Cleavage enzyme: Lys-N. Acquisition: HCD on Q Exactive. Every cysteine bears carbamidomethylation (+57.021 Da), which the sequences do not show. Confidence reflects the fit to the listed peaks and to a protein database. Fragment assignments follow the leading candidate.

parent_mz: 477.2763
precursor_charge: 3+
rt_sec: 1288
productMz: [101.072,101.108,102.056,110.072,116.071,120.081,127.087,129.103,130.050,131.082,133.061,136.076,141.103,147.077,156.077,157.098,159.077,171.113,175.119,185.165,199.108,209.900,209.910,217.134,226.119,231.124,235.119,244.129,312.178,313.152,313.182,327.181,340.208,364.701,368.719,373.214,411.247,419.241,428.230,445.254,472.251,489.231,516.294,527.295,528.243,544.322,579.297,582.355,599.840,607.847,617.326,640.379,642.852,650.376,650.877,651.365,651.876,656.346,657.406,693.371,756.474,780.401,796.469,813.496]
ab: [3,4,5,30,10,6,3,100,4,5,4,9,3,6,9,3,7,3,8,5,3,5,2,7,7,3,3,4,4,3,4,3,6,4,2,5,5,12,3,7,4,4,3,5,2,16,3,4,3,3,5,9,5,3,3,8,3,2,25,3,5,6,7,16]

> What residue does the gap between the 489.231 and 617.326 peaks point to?
The observed gap, 128.095, agrees with the residue mass of lysine (K), 128.095.

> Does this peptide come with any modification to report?
Negative.

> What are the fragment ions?
101.108 (a1), 133.061 (y1), 199.108 (b2-NH3), 428.230 (y4-NH3), 445.254 (y4), 489.231 (b5), 527.295 (y5-NH3), 544.322 (y5), 607.847 (y12++), 617.326 (b6), 640.379 (y6-NH3), 642.852 (y13-NH3++), 651.365 (y13++), 657.406 (y6), 756.474 (y7), 796.469 (y8-NH3), 813.496 (y8)

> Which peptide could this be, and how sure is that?
- KSASDKGVLVRVGN (confidence 99%)

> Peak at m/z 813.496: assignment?
The ion y8 gives the peak at m/z 813.496; it corresponds to the last 8 residues (GVLVRVGN), charge 1+.

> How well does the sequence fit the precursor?
Against the calculated m/z of 477.2756, the error is +1.5 ppm.

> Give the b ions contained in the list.
b5 and b6.